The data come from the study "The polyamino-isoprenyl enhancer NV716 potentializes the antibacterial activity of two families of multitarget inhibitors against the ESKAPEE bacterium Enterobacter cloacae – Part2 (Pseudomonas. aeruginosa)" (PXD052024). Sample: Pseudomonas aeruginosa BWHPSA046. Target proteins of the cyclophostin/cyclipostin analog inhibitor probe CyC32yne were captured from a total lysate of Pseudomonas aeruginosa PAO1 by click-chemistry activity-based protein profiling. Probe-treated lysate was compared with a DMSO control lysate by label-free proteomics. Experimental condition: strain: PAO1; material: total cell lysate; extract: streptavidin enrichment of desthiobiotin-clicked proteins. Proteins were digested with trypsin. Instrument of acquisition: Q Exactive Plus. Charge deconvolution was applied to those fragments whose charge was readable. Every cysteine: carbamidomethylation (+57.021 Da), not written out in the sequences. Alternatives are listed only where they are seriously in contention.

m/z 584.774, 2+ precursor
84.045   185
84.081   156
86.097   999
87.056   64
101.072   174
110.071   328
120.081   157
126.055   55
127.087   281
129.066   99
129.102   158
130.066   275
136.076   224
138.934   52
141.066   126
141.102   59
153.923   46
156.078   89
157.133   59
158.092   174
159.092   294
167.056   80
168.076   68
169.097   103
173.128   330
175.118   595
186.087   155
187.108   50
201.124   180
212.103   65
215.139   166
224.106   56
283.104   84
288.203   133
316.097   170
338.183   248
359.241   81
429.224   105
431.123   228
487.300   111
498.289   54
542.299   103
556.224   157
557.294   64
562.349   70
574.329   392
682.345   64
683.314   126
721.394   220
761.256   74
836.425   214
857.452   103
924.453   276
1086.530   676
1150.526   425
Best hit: QGM[Oxidation]DFSQALR
Chance of being right: 99%
Mods: oxidation on M3
Monoisotopic mass: 1167.5343 Da
Cleavages seen: 8 of 9
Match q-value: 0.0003
From protein: Type IV pilus assembly ATPase PilB (pilB, P22608)
Taxon: Pseudomonas aeruginosa
Neutral mass: 1167.533 Da
Peaks accounted for: 175.12: y1; 288.20: y2; 359.24: y3; 487.30: y4; 574.33: y5; 721.39: y6; 836.43: y7; 186.09: b2; 168.08: b2-H2O; 316.10: b3-NH3; 431.12: b4-NH3; 101.07: a1; 158.09: a2; 84.05: imm. Q-NH3; 86.10: imm. L/I; 120.08: imm. F